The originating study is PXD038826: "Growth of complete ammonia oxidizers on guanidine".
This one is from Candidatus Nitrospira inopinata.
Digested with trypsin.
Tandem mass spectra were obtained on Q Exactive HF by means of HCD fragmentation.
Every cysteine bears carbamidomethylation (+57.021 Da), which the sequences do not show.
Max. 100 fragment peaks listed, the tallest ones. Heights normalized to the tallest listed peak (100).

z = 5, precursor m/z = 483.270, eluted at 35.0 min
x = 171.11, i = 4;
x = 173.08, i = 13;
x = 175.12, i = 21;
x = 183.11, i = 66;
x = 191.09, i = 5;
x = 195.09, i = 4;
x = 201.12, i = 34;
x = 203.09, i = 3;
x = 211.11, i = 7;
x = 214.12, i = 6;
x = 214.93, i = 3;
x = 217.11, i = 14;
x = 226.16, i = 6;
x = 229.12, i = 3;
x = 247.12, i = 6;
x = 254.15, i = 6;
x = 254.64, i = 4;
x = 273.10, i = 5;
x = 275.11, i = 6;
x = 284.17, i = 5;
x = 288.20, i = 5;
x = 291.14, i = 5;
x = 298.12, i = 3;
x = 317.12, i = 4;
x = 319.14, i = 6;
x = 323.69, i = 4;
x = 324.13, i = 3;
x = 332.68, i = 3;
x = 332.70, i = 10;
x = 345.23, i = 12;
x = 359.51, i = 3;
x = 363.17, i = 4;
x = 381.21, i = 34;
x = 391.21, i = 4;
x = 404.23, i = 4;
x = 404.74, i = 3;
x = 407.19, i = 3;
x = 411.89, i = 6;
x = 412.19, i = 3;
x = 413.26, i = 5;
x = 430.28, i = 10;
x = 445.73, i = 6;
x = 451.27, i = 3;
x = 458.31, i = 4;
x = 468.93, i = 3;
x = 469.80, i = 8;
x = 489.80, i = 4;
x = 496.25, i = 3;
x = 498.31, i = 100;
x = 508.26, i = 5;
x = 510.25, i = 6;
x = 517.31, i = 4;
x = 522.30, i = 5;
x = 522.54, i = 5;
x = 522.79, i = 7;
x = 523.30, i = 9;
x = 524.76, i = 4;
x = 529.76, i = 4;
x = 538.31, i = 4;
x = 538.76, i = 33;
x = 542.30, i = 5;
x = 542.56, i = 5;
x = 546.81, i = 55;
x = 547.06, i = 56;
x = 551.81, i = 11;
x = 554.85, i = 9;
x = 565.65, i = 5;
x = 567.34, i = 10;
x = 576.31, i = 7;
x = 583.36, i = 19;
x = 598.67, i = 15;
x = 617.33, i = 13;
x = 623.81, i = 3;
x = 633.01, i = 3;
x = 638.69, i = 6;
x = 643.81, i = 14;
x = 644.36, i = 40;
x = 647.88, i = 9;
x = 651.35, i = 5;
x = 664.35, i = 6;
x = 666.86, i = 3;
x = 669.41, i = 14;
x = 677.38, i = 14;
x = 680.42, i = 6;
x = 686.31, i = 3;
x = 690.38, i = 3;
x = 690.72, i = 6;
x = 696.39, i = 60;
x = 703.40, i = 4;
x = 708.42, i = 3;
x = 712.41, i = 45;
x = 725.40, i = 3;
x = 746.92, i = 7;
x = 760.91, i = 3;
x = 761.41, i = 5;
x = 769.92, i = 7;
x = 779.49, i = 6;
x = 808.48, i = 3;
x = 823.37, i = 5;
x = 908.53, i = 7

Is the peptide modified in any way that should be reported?
No, there is none to report.

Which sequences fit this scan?
EVPGVHVRDEEGLGIRPNIGIR
Probability: 0.99

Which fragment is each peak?
498.31 is y9++, 696.39 is y19+++, 712.41 is y13++, 644.36 is y17+++, 201.12 is a2, 175.12 is y1, 583.36 is y11++, 598.67 is y16+++, 677.38 is y18+++, 669.41 is y6, 643.81 is b12-H2O++, 345.23 is y3, 647.88 is y12++, 554.85 is y10++, 469.80 is y8++, 769.92 is y14++, 211.11 is b2-H2O, 254.15 is int. VPG, 761.41 is y14-NH3++, 413.26 is y7++, 565.65 is y15+++, 288.20 is y2, 489.80 is y9-NH3++, 171.11 is int. GL, 391.21 is int. PGVH, 703.40 is y13-H2O++, 458.31 is y4, 229.12 is b2, 808.48 is y7-NH3, 404.74 is y7-NH3++, 760.91 is y14-H2O++